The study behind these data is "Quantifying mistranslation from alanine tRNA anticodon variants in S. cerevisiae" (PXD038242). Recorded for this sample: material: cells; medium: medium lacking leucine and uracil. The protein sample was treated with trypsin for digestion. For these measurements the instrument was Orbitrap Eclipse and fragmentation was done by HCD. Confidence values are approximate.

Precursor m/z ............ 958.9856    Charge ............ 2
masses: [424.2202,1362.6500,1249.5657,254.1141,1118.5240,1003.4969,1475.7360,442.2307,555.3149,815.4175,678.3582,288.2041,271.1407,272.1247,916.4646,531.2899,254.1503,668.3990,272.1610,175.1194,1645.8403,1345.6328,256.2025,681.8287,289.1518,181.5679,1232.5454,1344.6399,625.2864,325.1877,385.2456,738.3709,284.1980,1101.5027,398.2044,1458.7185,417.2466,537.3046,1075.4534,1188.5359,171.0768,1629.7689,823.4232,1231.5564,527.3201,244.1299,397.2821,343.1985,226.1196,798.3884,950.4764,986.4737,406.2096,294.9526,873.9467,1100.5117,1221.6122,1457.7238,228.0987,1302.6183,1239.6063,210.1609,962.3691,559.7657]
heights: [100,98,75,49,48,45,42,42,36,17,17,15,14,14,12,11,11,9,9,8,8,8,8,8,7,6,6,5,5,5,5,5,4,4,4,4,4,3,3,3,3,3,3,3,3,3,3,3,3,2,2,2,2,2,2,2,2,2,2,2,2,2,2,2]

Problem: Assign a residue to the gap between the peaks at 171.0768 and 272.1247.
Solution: Observed difference: 101.0479. Matching residue: threonine (T). Residue mass: 101.0477.

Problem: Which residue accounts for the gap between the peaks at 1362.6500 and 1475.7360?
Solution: The gap amounts to 113.0860; the matching residue is leucine or isoleucine (L/I) at residue mass 113.0841.

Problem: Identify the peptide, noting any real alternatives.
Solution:
#1 [Acetyl]-GATK[Acetyl]ILMDSTHFNEIR (prob. 99%)

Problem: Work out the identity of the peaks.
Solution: {"171.0768": "b2", "175.1194": "y1", "244.1299": "a3", "254.1141": "b3-H2O", "254.1503": "internal TK[Acetyl]-H2O", "256.2025": "internal K[Acetyl]I-CO", "272.1247": "b3", "272.1610": "internal TK[Acetyl]", "284.1980": "internal K[Acetyl]I", "288.2041": "y2", "325.1877": "internal ATK[Acetyl]-H2O", "343.1985": "internal ATK[Acetyl]", "385.2456": "internal TK[Acetyl]I", "397.2821": "internal K[Acetyl]IL", "417.2466": "y3", "424.2202": "b4-H2O", "442.2307": "b4", "527.3201": "a5", "531.2899": "y4", "537.3046": "b5-H2O", "555.3149": "b5", "559.7657": "y9 2+", "625.2864": "y10 2+", "668.3990": "b6", "678.3582": "y5", "681.8287": "y11 2+", "738.3709": "y12 2+", "798.3884": "y6-NH3", "815.4175": "y6", "823.4232": "y13 2+", "873.9467": "y14 2+", "916.4646": "y7", "950.4764": "prec-NH3 2+", "986.4737": "y8-NH3", "1003.4969": "y8", "1100.5117": "y9-H2O", "1101.5027": "y9-NH3", "1118.5240": "y9", "1231.5564": "y10-H2O", "1232.5454": "y10-NH3", "1239.6063": "b11", "1249.5657": "y10", "1344.6399": "y11-H2O", "1345.6328": "y11-NH3", "1362.6500": "y11", "1457.7238": "y12-H2O", "1458.7185": "y12-NH3", "1475.7360": "y12", "1629.7689": "b14", "1645.8403": "y13"}

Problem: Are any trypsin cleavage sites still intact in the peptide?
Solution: No.

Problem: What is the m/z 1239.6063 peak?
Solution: Ion: b11. m/z: 1239.6063. Corresponds to the first 11 residues (GATKILMDSTH), charge 1+.

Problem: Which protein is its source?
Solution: V-type proton ATPase subunit H (VMA13, P41807), residues 2 to 17.

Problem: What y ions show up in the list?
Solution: y1, y2, y3, y4, y5, y6, y7, y8, y9, y10, y11, y12, y13 and y14.